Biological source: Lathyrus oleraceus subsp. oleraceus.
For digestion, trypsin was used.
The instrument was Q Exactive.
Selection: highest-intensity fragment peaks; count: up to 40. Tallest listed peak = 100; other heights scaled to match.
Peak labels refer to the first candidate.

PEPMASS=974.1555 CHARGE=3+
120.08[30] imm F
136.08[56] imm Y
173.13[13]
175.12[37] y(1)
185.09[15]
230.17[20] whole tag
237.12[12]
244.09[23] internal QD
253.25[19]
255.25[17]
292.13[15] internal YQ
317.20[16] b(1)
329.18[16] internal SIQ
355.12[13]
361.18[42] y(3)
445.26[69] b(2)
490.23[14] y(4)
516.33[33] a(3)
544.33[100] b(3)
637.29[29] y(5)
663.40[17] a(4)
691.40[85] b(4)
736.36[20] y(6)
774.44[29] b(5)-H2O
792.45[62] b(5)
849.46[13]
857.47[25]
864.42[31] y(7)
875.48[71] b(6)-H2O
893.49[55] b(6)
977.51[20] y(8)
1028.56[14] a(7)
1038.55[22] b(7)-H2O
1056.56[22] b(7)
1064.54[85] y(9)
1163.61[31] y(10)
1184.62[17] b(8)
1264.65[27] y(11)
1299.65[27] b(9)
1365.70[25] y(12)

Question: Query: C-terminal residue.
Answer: R, that is, arginine.

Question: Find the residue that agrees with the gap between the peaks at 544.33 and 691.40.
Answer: Gap 147.07: phenylalanine (F), residue mass 147.07.

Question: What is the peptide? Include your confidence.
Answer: (+229.16)-SQVFTTYQDQQTTVSIQVFEGER
Confidence in the match: almost certain, 99%

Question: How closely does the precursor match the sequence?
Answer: The mass error is -0.2 ppm, as the calculated m/z is 974.1557.

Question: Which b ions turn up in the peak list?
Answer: b1, b2, b3, b4, b5, b6, b7, b8 and b9.

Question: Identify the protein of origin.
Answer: Luminal-binding protein 4 (KIW84_070677, A0A9D4ZUW7, Pisum sativum), residues 516 to 538 (other genes whose proteins hold it: 1).

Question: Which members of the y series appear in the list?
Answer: y1, y3, y4, y5, y6, y7, y8, y9, y10, y11 and y12.